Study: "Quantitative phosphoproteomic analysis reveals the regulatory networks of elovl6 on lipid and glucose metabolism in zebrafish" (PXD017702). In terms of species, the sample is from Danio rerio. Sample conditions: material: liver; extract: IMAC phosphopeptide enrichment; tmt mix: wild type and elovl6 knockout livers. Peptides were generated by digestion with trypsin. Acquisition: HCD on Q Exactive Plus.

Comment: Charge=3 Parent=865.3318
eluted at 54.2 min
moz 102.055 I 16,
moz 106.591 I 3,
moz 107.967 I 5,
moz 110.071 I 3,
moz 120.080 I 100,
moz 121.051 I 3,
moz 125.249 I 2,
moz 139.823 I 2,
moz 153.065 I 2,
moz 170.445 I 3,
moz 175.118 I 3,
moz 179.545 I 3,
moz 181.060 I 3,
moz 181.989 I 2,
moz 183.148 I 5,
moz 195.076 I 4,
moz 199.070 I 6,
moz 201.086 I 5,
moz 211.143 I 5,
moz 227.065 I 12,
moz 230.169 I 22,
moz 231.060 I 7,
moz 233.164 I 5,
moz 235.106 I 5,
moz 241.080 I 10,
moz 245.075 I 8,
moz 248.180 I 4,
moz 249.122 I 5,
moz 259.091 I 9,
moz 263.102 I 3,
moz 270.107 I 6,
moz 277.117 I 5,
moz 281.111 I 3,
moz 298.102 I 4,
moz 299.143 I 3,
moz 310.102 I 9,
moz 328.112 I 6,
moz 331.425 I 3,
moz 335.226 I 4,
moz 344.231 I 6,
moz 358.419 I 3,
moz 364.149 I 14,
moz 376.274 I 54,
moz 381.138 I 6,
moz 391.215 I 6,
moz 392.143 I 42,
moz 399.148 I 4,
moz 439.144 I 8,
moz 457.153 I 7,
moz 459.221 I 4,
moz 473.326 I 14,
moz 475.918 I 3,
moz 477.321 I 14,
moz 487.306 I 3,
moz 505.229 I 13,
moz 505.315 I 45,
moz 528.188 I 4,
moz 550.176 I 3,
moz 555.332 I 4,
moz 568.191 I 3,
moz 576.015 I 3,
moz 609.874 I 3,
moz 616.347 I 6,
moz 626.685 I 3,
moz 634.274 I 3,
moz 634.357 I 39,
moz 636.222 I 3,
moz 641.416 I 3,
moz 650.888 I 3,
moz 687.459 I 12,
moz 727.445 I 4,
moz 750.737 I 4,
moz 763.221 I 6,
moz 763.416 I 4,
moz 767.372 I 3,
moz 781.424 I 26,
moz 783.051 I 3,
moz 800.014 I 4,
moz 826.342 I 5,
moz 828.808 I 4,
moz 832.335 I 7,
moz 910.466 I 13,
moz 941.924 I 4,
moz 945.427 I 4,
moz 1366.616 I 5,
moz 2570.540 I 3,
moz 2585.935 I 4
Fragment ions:
F immonium	120.08
y1	376.27
y2	505.32
b3	392.14
y3	634.36
y4	781.42
intact tag	230.17
a1	102.06
a3	364.15
y5	910.47
b4	505.23
b2-18	227.07
int EE-18	241.08
int EE	259.09
b2	245.08
b7-98	832.34
y4^2	391.22
y3-18	616.35
int EF	277.12
int EA	201.09
y9-98	1366.62
int EF-28	249.12
int DF-28	235.11
y4-18	763.42
int DF	263.10
b5	634.27
y2-18	487.31
Sequence: (+42.01)-SDFIES(+79.97)EAEES(+79.97)EEEFEEK(+229.16) 0.99
Chemical formula: C101[13C]4H155N20[15N]O51P2
Calculated monoisotopic mass: 2592.9761 Da
Share of listed intensity explained: 64%
Species: Danio rerio
Order taken from the database: S1-D2, S6-E13